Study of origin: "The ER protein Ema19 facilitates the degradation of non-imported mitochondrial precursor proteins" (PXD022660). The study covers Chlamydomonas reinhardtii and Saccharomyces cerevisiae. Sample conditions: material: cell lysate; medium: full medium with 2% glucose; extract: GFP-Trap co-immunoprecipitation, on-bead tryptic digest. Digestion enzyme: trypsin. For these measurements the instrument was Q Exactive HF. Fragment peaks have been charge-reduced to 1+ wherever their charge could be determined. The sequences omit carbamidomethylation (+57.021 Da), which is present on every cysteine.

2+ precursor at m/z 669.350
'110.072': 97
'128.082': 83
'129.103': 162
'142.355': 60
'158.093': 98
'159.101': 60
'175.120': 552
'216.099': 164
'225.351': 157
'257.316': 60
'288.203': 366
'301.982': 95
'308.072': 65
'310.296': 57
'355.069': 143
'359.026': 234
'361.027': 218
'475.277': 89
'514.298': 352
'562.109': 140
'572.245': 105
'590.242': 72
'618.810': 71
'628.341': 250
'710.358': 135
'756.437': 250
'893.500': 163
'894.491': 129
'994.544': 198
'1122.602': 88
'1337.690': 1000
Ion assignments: 110.072: imm(H); 158.093: y1-NH3; 175.120: y1; 216.099: b2; 288.203: y2; 514.298: y4; 628.341: y5; 710.358: b6; 756.437: y6; 893.500: y7; 994.544: y8; 1122.602: y9; 1337.690: precursor
Peptide candidates: {"SQQTHKNPELR": "99%"}
Share of listed intensity explained: 65%
Bonds covered: 8 of 10
Source protein: Adenylyl cyclase-associated protein (SRV2, P17555)
Stretches of unproven order: S1-Q2, P8-E9